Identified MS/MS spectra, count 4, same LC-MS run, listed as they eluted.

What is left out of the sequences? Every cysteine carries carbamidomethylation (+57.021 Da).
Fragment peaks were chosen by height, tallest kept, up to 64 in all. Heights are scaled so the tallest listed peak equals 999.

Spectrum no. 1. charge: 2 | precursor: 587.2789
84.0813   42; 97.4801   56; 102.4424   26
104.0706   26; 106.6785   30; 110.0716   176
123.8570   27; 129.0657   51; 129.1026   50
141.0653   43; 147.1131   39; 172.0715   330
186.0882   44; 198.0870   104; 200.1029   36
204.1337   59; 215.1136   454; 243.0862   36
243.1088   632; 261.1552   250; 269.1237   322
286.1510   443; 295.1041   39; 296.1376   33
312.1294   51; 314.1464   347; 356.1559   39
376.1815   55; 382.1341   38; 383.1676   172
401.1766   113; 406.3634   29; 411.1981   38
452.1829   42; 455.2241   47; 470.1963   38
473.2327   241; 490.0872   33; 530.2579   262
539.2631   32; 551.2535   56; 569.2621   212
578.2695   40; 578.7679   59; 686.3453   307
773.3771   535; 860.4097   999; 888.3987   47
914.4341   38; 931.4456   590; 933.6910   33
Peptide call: GGGAASSVGGPN[Deamidated]GGK
Probability: 99%
Modifications: deamidation on N12
Precursor mass error: +0.9 ppm
Explained peaks:
147.1131	y1
204.1337	y2
261.1552	y3
376.1815	y4
473.2327	y5
530.2579	y6
686.3453	y8
773.3771	y9
860.4097	y10
931.4456	y11
172.0715	b3
243.1088	b4
314.1464	b5
401.1766	b6
129.1026	y1-18
296.1376	b5-18
383.1676	b6-18
470.1963	b7-18
569.2621	b8-18
215.1136	a4
286.1510	a5
578.2695	p-18^2+
578.7679	p-17^2+
129.0657	int. GA
186.0882	int. GGA
200.1029	int. GAA
84.0813	immonium K-17

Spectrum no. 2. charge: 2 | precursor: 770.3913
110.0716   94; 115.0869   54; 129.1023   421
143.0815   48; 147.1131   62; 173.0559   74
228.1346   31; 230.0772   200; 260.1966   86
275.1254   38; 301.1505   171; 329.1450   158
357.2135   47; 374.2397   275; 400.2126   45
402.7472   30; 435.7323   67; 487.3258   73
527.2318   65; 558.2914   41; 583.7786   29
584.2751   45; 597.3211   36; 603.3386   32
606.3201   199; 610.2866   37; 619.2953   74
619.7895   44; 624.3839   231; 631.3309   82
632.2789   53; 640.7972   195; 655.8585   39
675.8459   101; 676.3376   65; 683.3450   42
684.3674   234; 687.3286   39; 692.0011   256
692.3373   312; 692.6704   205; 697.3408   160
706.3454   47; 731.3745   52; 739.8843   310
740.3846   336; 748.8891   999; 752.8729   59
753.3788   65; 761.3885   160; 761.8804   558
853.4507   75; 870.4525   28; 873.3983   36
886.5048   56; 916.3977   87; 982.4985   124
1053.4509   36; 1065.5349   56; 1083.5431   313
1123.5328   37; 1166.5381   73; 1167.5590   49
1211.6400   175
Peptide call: [Carbamyl]-EGVKTENDHINLK
Probability: 99%
Modifications: carbamylation on the N-terminus
Precursor mass error: -0.5 ppm
Explained peaks:
147.1131	y1
260.1966	y2
374.2397	y3
487.3258	y4
624.3839	y5
853.4507	y7
982.4985	y8
1083.5431	y9
1211.6400	y10
606.3201	y10^2+
655.8585	y11^2+
684.3674	y12^2+
173.0559	b1
230.0772	b2
329.1450	b3
558.2914	b5
687.3286	b6
916.3977	b8
1053.4509	b9
527.2318	b9^2+
1166.5381	b10
583.7786	b10^2+
640.7972	b11^2+
697.3408	b12^2+
129.1023	y1-18
357.2135	y3-17
1065.5349	y9-18
597.3211	y10-18^2+
675.8459	y12-17^2+
632.2789	b11-17^2+
301.1505	a3
761.3885	p-18^2+
761.8804	p-17^2+
228.1346	int. IN
110.0716	immonium H

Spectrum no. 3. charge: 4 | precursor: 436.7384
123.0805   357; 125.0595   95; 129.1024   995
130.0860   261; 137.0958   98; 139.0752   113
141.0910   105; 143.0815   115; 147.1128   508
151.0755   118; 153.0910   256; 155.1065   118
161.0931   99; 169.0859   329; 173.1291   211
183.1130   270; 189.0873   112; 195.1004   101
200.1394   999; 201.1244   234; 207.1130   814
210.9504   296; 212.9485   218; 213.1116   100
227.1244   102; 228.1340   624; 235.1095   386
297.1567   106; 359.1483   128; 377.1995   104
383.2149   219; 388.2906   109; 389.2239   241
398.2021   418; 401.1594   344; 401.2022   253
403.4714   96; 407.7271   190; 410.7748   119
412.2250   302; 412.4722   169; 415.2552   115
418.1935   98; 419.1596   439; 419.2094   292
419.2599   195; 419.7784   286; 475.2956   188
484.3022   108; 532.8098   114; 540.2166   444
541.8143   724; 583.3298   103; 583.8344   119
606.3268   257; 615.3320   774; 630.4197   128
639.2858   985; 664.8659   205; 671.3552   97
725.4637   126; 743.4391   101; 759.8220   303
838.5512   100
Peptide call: NLSTVM[Oxidation]DEIHTVLKK
Probability: 99%
Modifications: oxidation on M6
Precursor mass error: +0.5 ppm
Explained peaks:
147.1128	y1
388.2906	y3
725.4637	y6
838.5512	y7
419.7784	y7^2+
484.3022	y8^2+
541.8143	y9^2+
615.3320	y10^2+
664.8659	y11^2+
228.1340	b2
129.1024	y1-18
130.0860	y1-17
410.7748	y7-18^2+
475.2956	y8-18^2+
532.8098	y9-18^2+
583.3298	y10-64^2+
606.3268	y10-18^2+
297.1567	b3-18
398.2021	b4-18
200.1394	a2
583.8344	y10-64^2+ isotope

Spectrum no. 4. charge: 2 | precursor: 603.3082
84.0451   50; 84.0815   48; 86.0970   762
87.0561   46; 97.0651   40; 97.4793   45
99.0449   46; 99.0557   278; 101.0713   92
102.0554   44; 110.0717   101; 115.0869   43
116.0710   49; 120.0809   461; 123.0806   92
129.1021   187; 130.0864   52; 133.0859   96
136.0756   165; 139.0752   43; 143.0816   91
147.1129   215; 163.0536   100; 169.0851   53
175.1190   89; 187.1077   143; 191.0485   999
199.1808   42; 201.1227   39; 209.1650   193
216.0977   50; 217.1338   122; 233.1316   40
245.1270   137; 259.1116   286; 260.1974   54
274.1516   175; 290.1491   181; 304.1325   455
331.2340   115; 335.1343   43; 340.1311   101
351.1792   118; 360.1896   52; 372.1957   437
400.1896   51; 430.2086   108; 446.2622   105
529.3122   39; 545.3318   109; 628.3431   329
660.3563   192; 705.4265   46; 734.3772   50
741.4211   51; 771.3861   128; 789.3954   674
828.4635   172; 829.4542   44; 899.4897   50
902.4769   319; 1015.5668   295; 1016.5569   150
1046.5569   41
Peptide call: [Carbamyl]-M[Oxidation]LIEDVDALK
Probability: 99%
Modifications: carbamylation on the N-terminus and oxidation on M1
Precursor mass error: +0.8 ppm
Explained peaks:
147.1129	y1
260.1974	y2
331.2340	y3
446.2622	y4
545.3318	y5
660.3563	y6
789.3954	y7
902.4769	y8
1015.5668	y9
191.0485	b1
304.1325	b2
129.1021	y1-18
130.0864	y1-17
771.3861	y7-18
163.0536	a1
84.0451	immonium E-18
84.0815	immonium K-17
86.0970	immonium L/I
102.0554	immonium E

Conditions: Origin (species): Homo sapiens. Experimental condition: strain: U2OS; treatment: hydroxyurea; time: 24 h; extract: His10-SUMO-2 conjugate purification (denaturing). Proteins were digested with trypsin. Spectra were acquired by HCD fragmentation.